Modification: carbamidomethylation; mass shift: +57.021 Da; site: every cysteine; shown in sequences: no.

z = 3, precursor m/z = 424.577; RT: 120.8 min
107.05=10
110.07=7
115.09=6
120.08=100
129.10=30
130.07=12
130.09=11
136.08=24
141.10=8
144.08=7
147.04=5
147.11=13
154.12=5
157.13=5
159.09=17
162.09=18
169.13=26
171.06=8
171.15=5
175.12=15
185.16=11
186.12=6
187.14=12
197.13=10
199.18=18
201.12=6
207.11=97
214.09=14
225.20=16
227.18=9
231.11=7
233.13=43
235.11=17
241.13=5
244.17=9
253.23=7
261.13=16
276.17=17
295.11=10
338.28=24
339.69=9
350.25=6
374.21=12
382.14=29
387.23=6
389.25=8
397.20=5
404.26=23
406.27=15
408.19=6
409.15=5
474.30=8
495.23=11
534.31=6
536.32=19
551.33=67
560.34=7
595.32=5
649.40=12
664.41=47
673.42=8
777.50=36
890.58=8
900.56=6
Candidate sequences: {"SFM[+15.9949]ILIFTRK": "99%"}
Elemental formula: C60H98N14O14S
Backbone bonds with an ion: 7 of 9
Protein: GTPase IMAP family member 4 (GIMAP4, Q9NUV9)
Organism: Homo sapiens
Precursor neutral mass: 1270.709 Da
Order taken from the database: S1-F2, T8-R9
Assigned peaks:
y1: 147.11
y3: 404.26
y4: 551.33
y4(2+): 276.17
y5: 664.41
y6: 777.50
y6(2+): 389.25
y7: 890.58
b2: 235.11
b3: 382.14
b4: 495.23
y1-H2O: 129.10
y1-NH3: 130.09
y3-NH3: 387.23
y4-NH3: 534.31
a2: 207.11
int IL-CO: 199.18
int IL: 227.18
int M[+15.9949]I-CO: 233.13
int M[+15.9949]I: 261.13
int FM[+15.9949]: 295.11
int M[+15.9949]IL: 374.21
int FM[+15.9949]I: 408.19
imm(F): 120.08

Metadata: The material is from Homo sapiens. Digestion of the proteins employed trypsin. Dissociation method: HCD.